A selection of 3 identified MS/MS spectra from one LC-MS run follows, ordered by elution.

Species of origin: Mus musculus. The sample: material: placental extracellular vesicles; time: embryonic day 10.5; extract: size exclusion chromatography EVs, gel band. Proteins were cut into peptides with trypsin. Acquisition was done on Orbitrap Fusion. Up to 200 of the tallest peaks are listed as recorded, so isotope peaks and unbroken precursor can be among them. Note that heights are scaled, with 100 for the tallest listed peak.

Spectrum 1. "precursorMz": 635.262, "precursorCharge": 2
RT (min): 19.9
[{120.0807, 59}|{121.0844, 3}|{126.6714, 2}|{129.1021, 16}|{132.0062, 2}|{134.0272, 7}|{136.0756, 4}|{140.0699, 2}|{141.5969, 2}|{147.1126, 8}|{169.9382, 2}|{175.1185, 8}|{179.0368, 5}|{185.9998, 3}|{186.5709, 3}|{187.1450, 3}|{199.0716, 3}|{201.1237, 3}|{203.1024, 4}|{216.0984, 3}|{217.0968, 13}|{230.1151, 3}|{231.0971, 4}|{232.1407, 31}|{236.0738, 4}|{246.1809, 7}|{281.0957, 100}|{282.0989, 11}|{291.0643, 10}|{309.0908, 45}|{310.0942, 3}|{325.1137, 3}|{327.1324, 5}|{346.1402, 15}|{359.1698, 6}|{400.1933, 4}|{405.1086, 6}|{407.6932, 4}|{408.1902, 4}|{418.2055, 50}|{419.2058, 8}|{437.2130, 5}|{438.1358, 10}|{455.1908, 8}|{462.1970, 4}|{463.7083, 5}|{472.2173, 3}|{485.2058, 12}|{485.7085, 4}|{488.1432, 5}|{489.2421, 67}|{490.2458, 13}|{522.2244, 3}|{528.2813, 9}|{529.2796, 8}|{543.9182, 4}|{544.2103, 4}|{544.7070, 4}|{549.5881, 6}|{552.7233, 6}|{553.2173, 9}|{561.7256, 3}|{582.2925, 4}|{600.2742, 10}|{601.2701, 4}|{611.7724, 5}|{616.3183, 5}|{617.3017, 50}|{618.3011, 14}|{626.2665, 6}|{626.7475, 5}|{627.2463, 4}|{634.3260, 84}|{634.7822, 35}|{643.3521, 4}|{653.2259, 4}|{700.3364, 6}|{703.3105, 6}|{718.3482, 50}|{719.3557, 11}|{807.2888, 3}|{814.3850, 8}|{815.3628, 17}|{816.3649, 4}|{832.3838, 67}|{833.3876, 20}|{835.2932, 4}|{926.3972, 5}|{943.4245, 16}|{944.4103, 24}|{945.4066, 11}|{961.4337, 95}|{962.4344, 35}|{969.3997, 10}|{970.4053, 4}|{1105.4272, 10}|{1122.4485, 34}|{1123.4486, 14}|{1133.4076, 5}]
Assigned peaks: 120.0807: imm. F, 121.0844: imm. F M+1, 175.1185: y(1), 216.0984: internal NT, 230.1151: internal TQ, 232.1407: y(2), 281.0957: a(2), 282.0989: a(2) M+1, 291.0643: internal C[+58.0055]E, 309.0908: b(2), 310.0942: b(2) M+1, 400.1933: y(4)-18, 405.1086: internal C[+58.0055]EN, 407.6932: y(8)-18^2, 408.1902: y(8)-17^2, 418.2055: y(4), 419.2058: y(4) M+1, 438.1358: b(3), 472.2173: y(5)-17, 489.2421: y(5), 490.2458: y(5) M+1, 552.7233: y(10)-18^2, 553.2173: y(10)-17^2, 561.7256: y(10)^2, 600.2742: y(6)-17, 601.2701: y(6)-17 M+1, 617.3017: y(6), 618.3011: y(6) M+1, 626.7475: precursor-17^2, 627.2463: precursor-17^2 M+1, 653.2259: b(5), 700.3364: y(7)-18, 718.3482: y(7), 719.3557: y(7) M+1, 814.3850: y(8)-18, 815.3628: y(8)-17, 816.3649: y(8)-17 M+1, 832.3838: y(8), 833.3876: y(8) M+1, 835.2932: b(7)-17, 943.4245: y(9)-18, 944.4103: y(9)-17, 945.4066: y(9)-17 M+1, 961.4337: y(9), 962.4344: y(9) M+1, 1105.4272: y(10)-17, 1122.4485: y(10), 1123.4486: y(10) M+1
Proposed sequence: FC[+58.0055]ENTQAGEGR
How sure: 90%
Neutral mass: 1268.509 Da

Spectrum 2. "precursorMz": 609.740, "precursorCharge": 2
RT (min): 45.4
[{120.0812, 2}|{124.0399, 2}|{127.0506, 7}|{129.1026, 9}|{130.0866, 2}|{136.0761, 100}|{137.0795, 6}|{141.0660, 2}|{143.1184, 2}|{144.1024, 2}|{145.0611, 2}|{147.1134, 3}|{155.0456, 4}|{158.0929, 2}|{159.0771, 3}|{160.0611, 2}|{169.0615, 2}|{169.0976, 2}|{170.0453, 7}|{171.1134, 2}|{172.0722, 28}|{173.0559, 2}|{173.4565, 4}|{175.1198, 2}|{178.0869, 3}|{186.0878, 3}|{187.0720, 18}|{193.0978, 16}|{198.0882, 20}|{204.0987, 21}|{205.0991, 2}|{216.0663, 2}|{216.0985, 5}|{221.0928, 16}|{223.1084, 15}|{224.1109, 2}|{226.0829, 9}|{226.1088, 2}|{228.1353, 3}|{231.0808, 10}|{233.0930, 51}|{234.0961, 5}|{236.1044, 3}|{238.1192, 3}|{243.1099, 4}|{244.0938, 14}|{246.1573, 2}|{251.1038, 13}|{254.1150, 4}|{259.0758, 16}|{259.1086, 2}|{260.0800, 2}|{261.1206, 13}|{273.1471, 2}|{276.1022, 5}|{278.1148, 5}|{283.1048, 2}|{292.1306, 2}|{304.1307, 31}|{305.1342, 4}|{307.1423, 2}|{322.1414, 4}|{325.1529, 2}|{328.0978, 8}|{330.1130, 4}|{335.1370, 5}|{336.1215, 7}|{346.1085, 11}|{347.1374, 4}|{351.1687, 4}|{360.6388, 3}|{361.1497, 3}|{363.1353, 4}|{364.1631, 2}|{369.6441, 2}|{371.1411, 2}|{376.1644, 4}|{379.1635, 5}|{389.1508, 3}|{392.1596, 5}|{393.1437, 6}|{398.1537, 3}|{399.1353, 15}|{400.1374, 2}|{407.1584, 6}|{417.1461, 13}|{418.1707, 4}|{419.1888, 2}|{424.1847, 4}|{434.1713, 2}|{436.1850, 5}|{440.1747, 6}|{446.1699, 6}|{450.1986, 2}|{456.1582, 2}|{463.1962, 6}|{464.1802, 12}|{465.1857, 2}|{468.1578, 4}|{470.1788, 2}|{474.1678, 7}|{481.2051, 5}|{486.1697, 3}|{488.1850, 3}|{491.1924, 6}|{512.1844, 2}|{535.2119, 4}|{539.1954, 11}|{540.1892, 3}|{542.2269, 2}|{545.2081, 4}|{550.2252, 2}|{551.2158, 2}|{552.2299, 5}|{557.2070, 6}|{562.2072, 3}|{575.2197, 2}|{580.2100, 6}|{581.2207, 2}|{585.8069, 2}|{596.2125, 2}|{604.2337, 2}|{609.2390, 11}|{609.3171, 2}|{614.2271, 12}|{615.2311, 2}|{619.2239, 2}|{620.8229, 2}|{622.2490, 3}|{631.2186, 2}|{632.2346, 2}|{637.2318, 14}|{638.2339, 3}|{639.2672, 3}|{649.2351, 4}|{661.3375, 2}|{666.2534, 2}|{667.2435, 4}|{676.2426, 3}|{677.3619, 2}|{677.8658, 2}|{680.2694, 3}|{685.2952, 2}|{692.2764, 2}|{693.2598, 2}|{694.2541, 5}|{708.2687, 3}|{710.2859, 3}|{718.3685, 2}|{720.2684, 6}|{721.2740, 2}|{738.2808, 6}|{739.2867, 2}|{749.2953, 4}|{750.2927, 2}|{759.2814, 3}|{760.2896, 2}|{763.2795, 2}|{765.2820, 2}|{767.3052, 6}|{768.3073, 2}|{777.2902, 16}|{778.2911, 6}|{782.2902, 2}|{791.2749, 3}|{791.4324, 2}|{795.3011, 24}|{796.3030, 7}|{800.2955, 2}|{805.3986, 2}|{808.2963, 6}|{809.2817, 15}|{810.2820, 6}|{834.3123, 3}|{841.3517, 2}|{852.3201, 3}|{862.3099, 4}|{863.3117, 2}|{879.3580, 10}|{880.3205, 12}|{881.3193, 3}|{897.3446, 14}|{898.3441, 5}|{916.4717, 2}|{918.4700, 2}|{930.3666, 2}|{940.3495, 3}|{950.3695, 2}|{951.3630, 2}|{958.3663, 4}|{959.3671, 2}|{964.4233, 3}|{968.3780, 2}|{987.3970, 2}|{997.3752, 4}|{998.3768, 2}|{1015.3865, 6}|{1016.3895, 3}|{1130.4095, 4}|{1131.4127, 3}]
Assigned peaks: 136.0761: imm. Y, 137.0795: imm. Y M+1, 141.0660: internal SA-18, 159.0771: internal SA, 169.0976: internal AP, 172.0722: internal GN, 186.0878: y(2)-18, 187.0720: y(2)-17, 193.0978: internal GY-28, 198.0882: internal SAG-18, 204.0987: y(2), 205.0991: y(2) M+1, 216.0985: internal SAG, 221.0928: internal GY, 223.1084: a(2), 224.1109: a(2) M+1, 231.0808: internal PC[+58.0055]-28, 233.0930: b(2)-18, 234.0961: b(2)-18 M+1, 243.1099: y(3)-18, 244.0938: y(3)-17, 251.1038: b(2), 259.0758: internal PC[+58.0055], 260.0800: internal PC[+58.0055] M+1, 261.1206: y(3), 278.1148: internal GYG, 292.1306: internal AGY, 304.1307: b(3)-18, 305.1342: b(3)-18 M+1, 322.1414: b(3), 328.0978: internal PC[+58.0055]S-18, 330.1130: internal APC[+58.0055], 335.1370: internal YGN, 346.1085: internal PC[+58.0055]S, 379.1635: internal SAGY, 392.1596: internal GYGN, 407.1584: y(4)-17, 417.1461: internal SAPC[+58.0055], 424.1847: y(4), 464.1802: y(5)-17, 465.1857: y(5)-17 M+1, 474.1678: internal PC[+58.0055]SAG, 481.2051: y(5), 535.2119: y(6)-17, 580.2100: b(5), 581.2207: b(5) M+1, 622.2490: y(7)-17, 637.2318: internal PC[+58.0055]SAGY, 638.2339: internal PC[+58.0055]SAGY M+1, 649.2351: b(6)-18, 667.2435: b(6), 710.2859: a(7), 720.2684: b(7)-18, 721.2740: b(7)-18 M+1, 738.2808: b(7), 739.2867: b(7) M+1, 767.3052: a(8), 768.3073: a(8) M+1, 777.2902: b(8)-18, 778.2911: b(8)-18 M+1, 795.3011: b(8), 796.3030: b(8) M+1, 800.2955: y(8), 880.3205: y(9)-17, 881.3193: y(9)-17 M+1, 897.3446: y(9), 898.3441: y(9) M+1, 930.3666: a(9), 940.3495: b(9)-18, 950.3695: y(10)-18, 951.3630: y(10)-18 M+1, 958.3663: b(9), 959.3671: b(9) M+1, 968.3780: y(10), 987.3970: a(10), 997.3752: b(10)-18, 998.3768: b(10)-18 M+1, 1015.3865: b(10), 1016.3895: b(10) M+1
Proposed sequence: YSAPC[+58.0055]SAGYGNA
How sure: 90%
Neutral mass: 1217.465 Da

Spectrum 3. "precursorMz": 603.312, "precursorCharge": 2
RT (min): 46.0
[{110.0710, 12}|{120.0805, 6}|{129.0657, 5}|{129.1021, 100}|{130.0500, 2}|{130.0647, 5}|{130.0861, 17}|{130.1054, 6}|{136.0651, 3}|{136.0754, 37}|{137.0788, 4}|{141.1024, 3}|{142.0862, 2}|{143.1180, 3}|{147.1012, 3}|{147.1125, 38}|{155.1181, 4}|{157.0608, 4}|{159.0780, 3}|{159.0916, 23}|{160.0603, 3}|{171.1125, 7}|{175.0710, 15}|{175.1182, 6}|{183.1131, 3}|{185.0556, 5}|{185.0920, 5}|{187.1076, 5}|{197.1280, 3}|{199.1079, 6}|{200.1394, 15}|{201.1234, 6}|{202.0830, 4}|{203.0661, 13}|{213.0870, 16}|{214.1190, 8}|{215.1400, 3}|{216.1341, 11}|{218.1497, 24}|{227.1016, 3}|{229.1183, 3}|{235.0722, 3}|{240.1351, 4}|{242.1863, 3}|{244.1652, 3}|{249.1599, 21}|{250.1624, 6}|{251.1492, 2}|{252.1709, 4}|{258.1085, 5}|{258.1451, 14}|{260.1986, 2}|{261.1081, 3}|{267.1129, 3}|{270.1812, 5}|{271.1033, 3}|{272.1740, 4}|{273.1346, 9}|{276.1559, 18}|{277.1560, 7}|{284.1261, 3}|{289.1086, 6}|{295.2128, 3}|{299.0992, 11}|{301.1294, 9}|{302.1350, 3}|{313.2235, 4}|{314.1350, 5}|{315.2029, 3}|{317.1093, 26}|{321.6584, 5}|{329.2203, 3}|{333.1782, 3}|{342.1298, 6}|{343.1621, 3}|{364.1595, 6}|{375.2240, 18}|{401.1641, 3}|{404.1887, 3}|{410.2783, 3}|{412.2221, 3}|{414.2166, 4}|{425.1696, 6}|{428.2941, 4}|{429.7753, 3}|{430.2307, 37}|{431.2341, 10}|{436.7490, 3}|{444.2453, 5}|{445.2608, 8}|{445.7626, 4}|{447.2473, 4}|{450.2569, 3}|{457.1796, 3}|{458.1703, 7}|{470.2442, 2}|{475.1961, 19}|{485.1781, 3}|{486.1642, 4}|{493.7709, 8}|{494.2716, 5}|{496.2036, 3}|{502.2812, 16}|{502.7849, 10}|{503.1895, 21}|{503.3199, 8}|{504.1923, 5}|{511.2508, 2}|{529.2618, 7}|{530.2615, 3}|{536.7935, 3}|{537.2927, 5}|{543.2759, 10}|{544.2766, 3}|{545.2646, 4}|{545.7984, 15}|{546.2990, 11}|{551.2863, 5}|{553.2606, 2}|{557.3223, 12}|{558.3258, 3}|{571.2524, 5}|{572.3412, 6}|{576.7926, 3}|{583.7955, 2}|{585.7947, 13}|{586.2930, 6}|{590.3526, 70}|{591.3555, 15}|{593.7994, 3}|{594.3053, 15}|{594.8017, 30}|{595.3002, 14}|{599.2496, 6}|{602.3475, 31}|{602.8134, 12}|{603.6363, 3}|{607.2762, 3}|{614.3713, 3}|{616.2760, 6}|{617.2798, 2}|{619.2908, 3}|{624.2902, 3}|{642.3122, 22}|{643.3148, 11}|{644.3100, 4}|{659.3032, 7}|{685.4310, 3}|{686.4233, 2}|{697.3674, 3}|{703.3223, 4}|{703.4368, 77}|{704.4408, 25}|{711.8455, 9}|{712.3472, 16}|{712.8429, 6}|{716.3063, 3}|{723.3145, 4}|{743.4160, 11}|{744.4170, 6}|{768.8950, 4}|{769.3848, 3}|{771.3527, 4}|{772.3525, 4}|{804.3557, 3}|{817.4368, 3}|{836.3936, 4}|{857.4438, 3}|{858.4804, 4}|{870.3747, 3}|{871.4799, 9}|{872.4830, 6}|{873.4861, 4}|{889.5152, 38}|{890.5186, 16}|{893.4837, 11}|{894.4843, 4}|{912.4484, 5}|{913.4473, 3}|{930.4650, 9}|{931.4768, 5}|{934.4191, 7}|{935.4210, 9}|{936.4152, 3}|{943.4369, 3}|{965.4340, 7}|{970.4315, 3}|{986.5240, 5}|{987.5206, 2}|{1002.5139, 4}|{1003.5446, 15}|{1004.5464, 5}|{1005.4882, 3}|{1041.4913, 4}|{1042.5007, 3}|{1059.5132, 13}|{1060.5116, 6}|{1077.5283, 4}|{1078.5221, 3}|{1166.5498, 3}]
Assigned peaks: 129.1021: y(1)-18, 130.0861: y(1)-17, 147.1125: y(1), 159.0916: imm. W, 175.0710: a(2), 183.1131: internal IS-18, 185.0556: b(2)-18, 201.1234: internal IS, 202.0830: internal SN, 203.0661: b(2), 216.1341: internal SK, 229.1183: internal VE, 258.1451: y(2)-18, 273.1346: internal NW-28, 276.1559: y(2), 277.1560: y(2) M+1, 299.0992: b(3)-18, 301.1294: internal NW, 302.1350: internal NW M+1, 315.2029: internal SKV, 317.1093: b(3), 329.2203: internal ISK, 375.2240: y(3), 414.2166: internal NWI, 428.2941: internal ISKV, 436.7490: y(7)-17^2, 444.2453: internal SKVE, 445.2608: y(7)^2, 445.7626: y(7)^2 M+1, 475.1961: a(4), 485.1781: b(4)-18, 486.1642: b(4)-17, 493.7709: y(8)-17^2, 494.2716: y(8)-17^2 M+1, 502.2812: y(8)^2, 502.7849: y(8)^2 M+1, 503.1895: b(4), 503.3199: y(4), 504.1923: b(4) M+1, 536.7935: y(9)-18^2, 545.7984: y(9)^2, 546.2990: y(9)^2 M+1, 572.3412: y(5)-18, 590.3526: y(5), 591.3555: y(5) M+1, 594.3053: precursor-18^2, 594.8017: precursor-17^2, 595.3002: precursor-17^2 M+1, 599.2496: b(5)-17, 616.2760: b(5), 617.2798: b(5) M+1, 685.4310: y(6)-18, 686.4233: y(6)-18 M+1, 703.4368: y(6), 704.4408: y(6) M+1, 889.5152: y(7), 890.5186: y(7) M+1, 912.4484: b(8)-18, 913.4473: b(8)-18 M+1, 930.4650: b(8), 931.4768: b(8) M+1, 986.5240: y(8)-17, 987.5206: y(8)-17 M+1, 1041.4913: b(9)-18, 1042.5007: b(9)-18 M+1, 1059.5132: b(9), 1060.5116: b(9) M+1
Proposed sequence: DSNWISKVEK
How sure: 99%
Calculated monoisotopic mass: 1204.6088 Da
Neutral mass: 1204.609 Da
Order taken from the database: none